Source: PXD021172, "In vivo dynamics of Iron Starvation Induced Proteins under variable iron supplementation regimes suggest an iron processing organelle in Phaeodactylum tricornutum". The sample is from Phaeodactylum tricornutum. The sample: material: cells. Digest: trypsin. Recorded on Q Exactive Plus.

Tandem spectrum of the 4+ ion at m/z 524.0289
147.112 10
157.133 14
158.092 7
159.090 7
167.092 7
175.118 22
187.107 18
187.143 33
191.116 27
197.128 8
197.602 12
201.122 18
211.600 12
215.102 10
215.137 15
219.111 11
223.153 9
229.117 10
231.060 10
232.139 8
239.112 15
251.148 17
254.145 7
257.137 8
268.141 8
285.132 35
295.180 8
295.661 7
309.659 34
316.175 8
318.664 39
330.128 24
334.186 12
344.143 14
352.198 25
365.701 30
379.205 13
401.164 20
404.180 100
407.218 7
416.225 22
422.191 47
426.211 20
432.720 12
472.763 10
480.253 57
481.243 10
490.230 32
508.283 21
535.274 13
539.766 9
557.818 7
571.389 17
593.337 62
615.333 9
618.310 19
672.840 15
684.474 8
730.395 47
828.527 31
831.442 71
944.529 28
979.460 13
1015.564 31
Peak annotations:
- b(3)-H2O, 404.180
- y(7), 831.442
- y(5), 593.337
- y(4), 480.253
- b(3), 422.191
- y(6), 730.395
- b(5)^2, 318.664
- b(2), 285.132
- b(5)-H2O^2, 309.659
- internal LT-CO, 187.143
- b(8)^2, 490.230
- y(9), 1015.564
- y(6)^2, 365.701
- y(8), 944.529
- internal HLT, 352.198
- internal DDV, 330.128
- y(1), 175.118
- y(7)^2, 416.225
- y(9)^2, 508.283
- internal DDVA, 401.164
- b(5)-H2O, 618.310
- internal LD-CO, 201.122
- internal DV-CO, 187.107
- internal HL, 251.148
- internal LT, 215.137
- internal TH, 239.112
- y(12)^2, 672.840
- internal LDD, 344.143
- b(4), 535.274
- b(8), 979.460
- y(3), 379.205
- internal HLT-H2O, 334.186
- b(3)^2, 211.600
- b(7)^2, 432.720
- internal DV, 215.102
- internal LD, 229.117
- internal DD, 231.060
- y(8)^2, 472.763
- internal HL-CO, 223.153
- y(11)^2, 615.333
- b(9)^2, 539.766
- a(2), 257.137
- y(2), 232.139
- b(4)^2, 268.141
- internal LT-H2O, 197.128
- y(1)-NH3, 158.092
- y(7)-H2O^2, 407.218
- y(10)^2, 557.818
Candidate sequences:
1) HFHLTLDDVAITHLTFGR | very strong
PTMs: none | Chemical formula: C96H145N27O26 | Monoisotopic mass: 2092.0854 Da | Intensity explained: 84% | Backbone bonds with an ion: 16 of 17 | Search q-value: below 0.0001 | From protein: Prohibitin (PTTT1_LOCUS23297, A0A8J9S9C4) | Position in protein: 161-178 | Protein's organism: Phaeodactylum tricornutum | Residues the ladder does not order: H1-F2